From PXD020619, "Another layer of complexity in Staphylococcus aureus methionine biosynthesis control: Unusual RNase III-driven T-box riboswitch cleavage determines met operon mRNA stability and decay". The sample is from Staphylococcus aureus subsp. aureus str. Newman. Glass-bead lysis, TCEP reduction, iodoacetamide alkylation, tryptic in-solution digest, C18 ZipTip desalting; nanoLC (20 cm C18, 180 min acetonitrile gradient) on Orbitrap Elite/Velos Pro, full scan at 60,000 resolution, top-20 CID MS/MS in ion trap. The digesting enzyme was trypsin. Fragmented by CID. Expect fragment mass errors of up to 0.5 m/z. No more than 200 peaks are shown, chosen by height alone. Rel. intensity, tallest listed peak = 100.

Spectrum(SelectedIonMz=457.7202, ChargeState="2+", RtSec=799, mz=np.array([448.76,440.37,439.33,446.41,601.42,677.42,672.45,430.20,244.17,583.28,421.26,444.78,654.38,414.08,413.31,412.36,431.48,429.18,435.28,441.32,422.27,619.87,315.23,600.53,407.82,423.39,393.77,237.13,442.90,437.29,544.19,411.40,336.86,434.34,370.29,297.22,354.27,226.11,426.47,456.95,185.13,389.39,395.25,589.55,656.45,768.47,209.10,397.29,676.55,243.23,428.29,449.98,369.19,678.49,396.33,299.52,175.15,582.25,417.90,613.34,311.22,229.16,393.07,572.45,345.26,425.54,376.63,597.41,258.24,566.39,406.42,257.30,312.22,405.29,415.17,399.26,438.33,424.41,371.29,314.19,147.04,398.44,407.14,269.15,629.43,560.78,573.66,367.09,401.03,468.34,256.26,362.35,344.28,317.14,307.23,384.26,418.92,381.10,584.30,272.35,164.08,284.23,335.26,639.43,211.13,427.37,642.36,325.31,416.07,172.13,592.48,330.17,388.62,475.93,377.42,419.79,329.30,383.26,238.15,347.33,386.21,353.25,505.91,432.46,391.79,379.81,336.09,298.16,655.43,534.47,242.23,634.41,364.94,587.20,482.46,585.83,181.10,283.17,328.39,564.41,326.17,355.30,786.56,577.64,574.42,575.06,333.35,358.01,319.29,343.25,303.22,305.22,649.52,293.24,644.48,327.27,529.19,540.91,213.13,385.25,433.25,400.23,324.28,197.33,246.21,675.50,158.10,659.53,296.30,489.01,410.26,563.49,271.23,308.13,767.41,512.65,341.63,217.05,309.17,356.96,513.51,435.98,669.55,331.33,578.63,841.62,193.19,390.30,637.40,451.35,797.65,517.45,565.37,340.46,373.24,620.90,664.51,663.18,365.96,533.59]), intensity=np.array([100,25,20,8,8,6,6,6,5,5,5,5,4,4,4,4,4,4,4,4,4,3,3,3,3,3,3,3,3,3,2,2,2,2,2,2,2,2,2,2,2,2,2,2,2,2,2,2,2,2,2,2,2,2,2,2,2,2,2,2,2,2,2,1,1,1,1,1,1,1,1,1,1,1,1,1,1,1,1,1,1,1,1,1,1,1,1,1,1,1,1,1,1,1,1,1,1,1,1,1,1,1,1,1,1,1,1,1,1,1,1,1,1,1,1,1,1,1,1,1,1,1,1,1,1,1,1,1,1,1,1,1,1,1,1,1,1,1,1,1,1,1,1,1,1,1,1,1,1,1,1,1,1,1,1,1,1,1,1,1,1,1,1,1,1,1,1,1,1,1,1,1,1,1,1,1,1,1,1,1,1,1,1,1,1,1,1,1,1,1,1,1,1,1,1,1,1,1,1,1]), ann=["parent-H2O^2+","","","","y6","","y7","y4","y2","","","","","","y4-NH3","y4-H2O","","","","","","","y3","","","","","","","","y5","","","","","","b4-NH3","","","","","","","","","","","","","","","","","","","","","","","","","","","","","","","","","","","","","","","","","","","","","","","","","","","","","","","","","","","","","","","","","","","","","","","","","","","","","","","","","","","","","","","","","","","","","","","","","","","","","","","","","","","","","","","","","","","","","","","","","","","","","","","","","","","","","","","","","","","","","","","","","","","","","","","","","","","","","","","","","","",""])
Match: QNAGNDAPK
Conf.: 0.99
Mods: none; Formula: C36H59N13O15; Theoretical neutral mass: 913.4254 Da; Mass error: +0.5 ppm; Matched intensity: 31%; From protein: Penicillin binding protein 2 (pbpB, A0A0H3KCS5); Observed mass: 913.426 Da; Residues whose order the peaks leave open: Q1-N2, P8-K9